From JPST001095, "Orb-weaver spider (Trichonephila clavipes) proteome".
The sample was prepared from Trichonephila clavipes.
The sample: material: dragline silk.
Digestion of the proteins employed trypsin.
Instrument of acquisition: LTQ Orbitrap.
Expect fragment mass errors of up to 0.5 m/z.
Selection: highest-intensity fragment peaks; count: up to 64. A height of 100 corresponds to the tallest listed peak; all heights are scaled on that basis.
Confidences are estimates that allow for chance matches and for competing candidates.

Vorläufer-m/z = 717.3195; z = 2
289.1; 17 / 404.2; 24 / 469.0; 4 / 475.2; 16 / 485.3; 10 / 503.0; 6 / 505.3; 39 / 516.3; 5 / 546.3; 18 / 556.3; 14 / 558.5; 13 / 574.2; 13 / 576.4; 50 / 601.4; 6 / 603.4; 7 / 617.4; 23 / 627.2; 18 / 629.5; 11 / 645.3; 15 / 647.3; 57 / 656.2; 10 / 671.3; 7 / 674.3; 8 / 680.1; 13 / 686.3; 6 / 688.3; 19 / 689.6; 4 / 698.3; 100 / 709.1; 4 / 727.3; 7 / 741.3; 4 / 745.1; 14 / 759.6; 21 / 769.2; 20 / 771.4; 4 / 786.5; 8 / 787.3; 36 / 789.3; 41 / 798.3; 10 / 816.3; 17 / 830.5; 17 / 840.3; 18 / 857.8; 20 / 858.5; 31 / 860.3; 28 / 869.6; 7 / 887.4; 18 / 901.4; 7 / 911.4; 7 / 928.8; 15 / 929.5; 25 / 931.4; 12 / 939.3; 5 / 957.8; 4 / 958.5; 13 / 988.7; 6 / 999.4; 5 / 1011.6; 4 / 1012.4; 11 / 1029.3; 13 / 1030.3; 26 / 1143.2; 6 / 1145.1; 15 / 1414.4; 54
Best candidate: SEGSDAAAAAGAADGGR [highly likely, 90%]
Mods: none; Molecular formula: C54H88N20O26; Theoretical neutral mass: 1432.6179 Da; Measured neutral mass: 1432.624 Da
Peak annotations: y3 289.1, y4 404.2, y5 475.2, y6 546.3, y7 603.4, y8 674.3, y9 745.1, y10 816.3, y11 887.4, y12 958.5, b13 1030.3, y8-H2O 656.2, y9-H2O 727.3, y10-H2O 798.3, b8-H2O 671.3, b13-H2O 1012.4, a11 860.3, a12 931.4